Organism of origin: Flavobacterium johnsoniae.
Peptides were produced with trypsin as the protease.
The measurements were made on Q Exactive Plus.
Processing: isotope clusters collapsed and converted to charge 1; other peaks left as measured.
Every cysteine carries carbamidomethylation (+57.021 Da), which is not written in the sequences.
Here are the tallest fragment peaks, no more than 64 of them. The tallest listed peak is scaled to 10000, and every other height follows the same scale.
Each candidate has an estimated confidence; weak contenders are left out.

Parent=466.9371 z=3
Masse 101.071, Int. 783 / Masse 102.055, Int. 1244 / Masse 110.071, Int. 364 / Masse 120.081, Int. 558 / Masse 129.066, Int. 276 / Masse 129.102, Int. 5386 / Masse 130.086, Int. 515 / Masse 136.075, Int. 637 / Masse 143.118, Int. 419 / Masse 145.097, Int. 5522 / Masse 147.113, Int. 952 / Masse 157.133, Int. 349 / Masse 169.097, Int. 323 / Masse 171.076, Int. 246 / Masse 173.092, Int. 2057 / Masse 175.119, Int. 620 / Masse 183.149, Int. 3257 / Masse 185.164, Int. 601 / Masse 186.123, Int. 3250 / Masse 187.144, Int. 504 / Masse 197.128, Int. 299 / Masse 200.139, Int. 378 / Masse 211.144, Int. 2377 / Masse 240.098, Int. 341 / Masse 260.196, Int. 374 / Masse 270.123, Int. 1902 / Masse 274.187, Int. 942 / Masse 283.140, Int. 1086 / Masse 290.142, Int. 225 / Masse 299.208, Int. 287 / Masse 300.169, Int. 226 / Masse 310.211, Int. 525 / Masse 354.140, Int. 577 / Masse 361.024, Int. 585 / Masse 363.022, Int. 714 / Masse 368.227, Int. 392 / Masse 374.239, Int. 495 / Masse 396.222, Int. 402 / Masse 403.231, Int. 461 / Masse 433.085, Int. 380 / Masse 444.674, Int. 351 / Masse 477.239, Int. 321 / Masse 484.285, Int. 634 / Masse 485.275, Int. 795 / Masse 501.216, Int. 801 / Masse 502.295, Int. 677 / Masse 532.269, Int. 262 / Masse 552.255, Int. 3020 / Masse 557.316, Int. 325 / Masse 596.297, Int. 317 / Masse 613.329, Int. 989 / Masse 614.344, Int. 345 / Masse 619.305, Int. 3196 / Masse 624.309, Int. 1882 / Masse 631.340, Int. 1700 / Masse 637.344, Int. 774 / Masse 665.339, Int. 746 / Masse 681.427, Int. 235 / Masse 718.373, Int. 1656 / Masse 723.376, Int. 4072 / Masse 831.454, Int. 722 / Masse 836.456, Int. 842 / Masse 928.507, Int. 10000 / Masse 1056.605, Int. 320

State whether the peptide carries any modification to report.
No modification to report.

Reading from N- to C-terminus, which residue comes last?
Arginine [R].

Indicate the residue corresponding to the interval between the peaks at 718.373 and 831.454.
A difference of 113.081 is observed; it matches leucine or isoleucine (L/I), residue mass 113.084.

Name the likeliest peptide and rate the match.
TAIGKPLVSEEVR, firm

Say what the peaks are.
imm(E) 102.06
a2 145.10
b2 173.09
y1 175.12
y2 274.19
internal IGK 299.21
internal PLV 310.21
y3 403.23
y4 532.27
y10++ 557.32
y5 619.31
b7 681.43
y6 718.37
y7 831.45
y8 928.51
y9 1056.61

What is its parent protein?
Pimeloyl-ACP methyl ester carboxylesterase (SAMN05444388_10436, A0A1M5M5C2), residues 268 to 280.

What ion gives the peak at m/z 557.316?
The ion at m/z 557.316 is y10++, corresponding to the last 10 residues (GKPLVSEEVR), charge 2+.